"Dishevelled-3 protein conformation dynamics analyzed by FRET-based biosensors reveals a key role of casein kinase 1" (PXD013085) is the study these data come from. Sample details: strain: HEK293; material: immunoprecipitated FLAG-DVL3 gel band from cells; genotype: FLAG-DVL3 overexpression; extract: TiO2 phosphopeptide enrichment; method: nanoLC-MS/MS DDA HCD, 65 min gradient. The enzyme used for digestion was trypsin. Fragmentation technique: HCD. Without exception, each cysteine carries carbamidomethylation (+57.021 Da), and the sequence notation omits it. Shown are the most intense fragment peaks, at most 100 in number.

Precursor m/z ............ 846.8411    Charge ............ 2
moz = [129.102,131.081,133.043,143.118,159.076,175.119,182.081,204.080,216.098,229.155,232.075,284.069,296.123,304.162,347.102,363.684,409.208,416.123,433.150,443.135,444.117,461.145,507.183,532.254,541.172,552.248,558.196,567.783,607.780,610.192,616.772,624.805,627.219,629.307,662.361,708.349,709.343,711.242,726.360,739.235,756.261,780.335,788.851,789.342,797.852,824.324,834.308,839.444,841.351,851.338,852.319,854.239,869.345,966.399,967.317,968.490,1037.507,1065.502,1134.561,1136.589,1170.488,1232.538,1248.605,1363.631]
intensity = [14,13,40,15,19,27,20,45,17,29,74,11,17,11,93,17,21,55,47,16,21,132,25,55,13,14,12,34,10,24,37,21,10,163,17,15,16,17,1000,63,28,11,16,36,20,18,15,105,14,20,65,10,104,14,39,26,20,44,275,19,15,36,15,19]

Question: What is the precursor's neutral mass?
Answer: The calculation (m/z − 1.00728) × 2 returns 1691.668 Da.

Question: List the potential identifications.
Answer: CADNPS[Phospho]ELPPPMER
Chance of being right: 99%

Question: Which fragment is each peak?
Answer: y6 = 726.360, y10-H3PO4 = 1134.561, y5 = 629.307, b4 = 461.145, y7 = 839.444, b8-H3PO4 = 869.345, b3 = 347.102, b2 = 232.075, y4 = 532.254, a4 = 433.150, a2 = 204.080, a1 = 133.043, b8 = 967.317, y10++ = 616.772, y10 = 1232.538, y10-H3PO4++ = 567.783, b7-H3PO4 = 756.261, y1 = 175.119, y8 = 968.490, int. PS[Phospho]EL = 507.183, b4-NH3 = 444.117, y11-H3PO4++ = 624.805, precursor-H3PO4++ = 797.852, y9-H3PO4 = 1037.507, y12-H3PO4 = 1363.631, b4-H2O = 443.135, y6-H2O = 708.349, y11-H3PO4 = 1248.605, b9-H3PO4 = 966.399, int. PPPME = 552.248, b5-NH3 = 541.172, b5 = 558.196, y2 = 304.162, b6-H3PO4 = 627.219, b7 = 854.239